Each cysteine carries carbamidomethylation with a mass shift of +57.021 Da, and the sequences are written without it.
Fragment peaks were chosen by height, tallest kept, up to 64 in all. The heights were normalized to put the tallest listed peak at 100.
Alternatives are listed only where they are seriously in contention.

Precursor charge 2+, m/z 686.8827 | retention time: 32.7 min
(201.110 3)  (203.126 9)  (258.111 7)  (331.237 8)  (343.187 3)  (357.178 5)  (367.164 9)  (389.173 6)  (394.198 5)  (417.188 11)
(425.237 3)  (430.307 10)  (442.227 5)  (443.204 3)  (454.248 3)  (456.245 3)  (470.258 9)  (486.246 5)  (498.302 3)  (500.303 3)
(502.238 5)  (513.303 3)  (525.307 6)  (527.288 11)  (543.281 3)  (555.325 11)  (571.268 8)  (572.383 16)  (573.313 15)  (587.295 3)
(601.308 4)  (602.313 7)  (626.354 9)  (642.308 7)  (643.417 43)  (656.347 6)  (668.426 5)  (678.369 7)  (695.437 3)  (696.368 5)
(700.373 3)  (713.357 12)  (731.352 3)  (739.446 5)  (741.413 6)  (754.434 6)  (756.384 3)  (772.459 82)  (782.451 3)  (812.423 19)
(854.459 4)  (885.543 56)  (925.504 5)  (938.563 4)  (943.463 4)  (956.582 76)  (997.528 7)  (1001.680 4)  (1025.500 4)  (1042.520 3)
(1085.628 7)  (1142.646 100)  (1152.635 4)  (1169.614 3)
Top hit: MVGEALEAAAVLAK
Confidence in the match: 0.99
Modified residues: none | Monoisotopic mass: 1371.7432 Da | Mass error: +5.6 ppm | Matched intensity: 65% | Bond coverage: 9 of 13 | Precursor neutral mass: 1371.751 Da | Order not fixed by the main ion series: M1-V2, L12-K14
Matched peaks: 1142.646 (y12+); 772.459 (y8+); 956.582 (y10+); 885.543 (y9+); 643.417 (y7+); 572.383 (y6+); 573.313 (a6+); 417.188 (b4+); 430.307 (y4+); 203.126 (a2+); 331.237 (y3+); 258.111 (internal GEA); 1085.628 (y11+); 678.369 (precursor-NH3++); 357.178 (internal VGEA); 938.563 (y10-H2O+); 943.463 (b10+); 601.308 (b6+); 1042.520 (b11+)

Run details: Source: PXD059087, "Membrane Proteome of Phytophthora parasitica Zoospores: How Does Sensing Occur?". This sample is of Phytophthora nicotianae origin. Sample details: material: zoospore flagella membrane fraction; time: zoospore stage; medium: V8 liquid medium, then 2% water agar for 7 days, zoospores released in water; extract: membrane-enriched (Mem-PER), SDS-PAGE gel band in-gel tryptic digest. The proteins underwent trypsin digestion. The instrument was timsTOF Pro.